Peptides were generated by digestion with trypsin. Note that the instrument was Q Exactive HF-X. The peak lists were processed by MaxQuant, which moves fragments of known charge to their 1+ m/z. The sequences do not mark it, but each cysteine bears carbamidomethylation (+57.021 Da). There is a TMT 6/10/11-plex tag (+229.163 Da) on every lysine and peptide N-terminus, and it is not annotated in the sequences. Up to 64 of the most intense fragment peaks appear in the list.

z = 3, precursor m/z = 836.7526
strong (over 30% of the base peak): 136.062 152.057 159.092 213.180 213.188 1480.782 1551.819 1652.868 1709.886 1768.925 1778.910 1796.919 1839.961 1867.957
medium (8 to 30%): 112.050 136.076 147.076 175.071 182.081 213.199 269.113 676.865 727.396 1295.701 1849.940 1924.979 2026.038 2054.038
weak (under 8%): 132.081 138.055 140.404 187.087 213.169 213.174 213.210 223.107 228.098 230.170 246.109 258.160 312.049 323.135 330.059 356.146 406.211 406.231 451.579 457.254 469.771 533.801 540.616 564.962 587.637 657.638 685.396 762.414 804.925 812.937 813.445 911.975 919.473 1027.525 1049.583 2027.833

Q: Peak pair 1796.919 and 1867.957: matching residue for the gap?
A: A difference of 71.038 is observed; it matches alanine (A), residue mass 71.037.

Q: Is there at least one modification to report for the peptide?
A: None to report.

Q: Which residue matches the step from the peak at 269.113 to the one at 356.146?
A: The gap comes to 87.033. The residue that fits is serine (S), residue mass 87.032.

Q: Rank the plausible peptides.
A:
#1 GQNRPGVQTQGQATGSAWVSSY, 99%

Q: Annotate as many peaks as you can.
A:
182.081,y1 +Y
269.113,y2 +S
356.146,y3 +S
685.396,b4
469.771,b7 2+ +PGV
533.801,b8 2+ +Q
1295.701,b10 +TQ
676.865,b11 2+ +G
1480.782,b12 +Q
1551.819,b13 +A
1652.868,b14 +T
1709.886,b15 +G
1796.919,b16 +S
1867.957,b17 +A
2054.038,b18 +W
1027.525,b18 2+
1778.910,b16-H2O
1849.940,b17-H2O
1768.925,a16
1839.961,a17
2026.038,a18
147.076,int(SS-CO)
175.071,int(SS)
228.098,int(TGS-H2O)
246.109,int(TGS)
136.076,Y immonium
159.092,W immonium
230.170,tag ion